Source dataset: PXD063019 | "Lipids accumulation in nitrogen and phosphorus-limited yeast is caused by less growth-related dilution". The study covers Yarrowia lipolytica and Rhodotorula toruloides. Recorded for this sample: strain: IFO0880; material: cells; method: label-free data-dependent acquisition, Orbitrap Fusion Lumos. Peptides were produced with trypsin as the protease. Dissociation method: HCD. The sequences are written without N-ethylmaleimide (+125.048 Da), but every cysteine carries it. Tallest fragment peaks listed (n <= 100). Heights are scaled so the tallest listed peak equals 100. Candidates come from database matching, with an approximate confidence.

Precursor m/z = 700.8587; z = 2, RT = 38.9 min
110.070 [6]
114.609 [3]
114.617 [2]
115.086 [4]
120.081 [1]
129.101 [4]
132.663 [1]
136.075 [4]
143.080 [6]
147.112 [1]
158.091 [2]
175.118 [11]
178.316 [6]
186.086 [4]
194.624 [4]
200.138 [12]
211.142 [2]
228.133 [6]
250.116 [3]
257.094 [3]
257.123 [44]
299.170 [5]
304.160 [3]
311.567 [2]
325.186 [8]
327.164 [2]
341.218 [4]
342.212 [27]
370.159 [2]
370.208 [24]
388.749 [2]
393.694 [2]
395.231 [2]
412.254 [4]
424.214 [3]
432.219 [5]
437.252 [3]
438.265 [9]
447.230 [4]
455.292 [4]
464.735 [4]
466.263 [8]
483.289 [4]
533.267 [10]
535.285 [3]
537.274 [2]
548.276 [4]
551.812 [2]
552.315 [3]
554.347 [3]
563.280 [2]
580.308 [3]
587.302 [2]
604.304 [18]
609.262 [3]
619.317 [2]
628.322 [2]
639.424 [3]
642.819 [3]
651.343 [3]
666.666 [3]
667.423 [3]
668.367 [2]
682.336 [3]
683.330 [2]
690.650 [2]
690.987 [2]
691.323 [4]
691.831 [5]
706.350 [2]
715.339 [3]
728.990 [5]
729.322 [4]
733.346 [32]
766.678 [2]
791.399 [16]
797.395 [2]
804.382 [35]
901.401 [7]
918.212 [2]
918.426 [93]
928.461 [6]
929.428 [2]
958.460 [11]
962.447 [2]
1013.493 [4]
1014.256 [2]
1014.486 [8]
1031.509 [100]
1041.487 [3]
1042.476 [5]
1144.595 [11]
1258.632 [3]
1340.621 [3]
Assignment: AANILNAEATQER, 0.99
Calculated monoisotopic mass: 1399.7056 Da
Share of listed intensity explained: 71%
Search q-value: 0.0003
Observed mass: 1399.703 Da
Residues the ladder does not order: none
What each peak is: 115.086: a(2), 143.080: b(2), 158.091: y(1)-NH3, 175.118: y(1), 186.086: int. AN, 200.138: int. NI-CO, 228.133: int. NI, 257.123: b(3), 299.170: int. ANI, 304.160: y(2), 341.218: int. NIL, 342.212: a(4), 370.208: b(4), 393.694: y(7)-H2O++, 412.254: int. ANIL, 432.219: y(3), 466.263: b(5)-NH3, 483.289: b(5), 533.267: y(4), 580.308: b(6)-NH3, 604.304: y(5), 651.343: b(7)-NH3, 668.367: b(7), 715.339: y(6)-H2O, 733.346: y(6), 804.382: y(7), 901.401: y(8)-NH3, 918.426: y(8), 1013.493: y(9)-H2O, 1014.486: y(9)-NH3, 1031.509: y(9), 1144.595: y(10), 1258.632: y(11)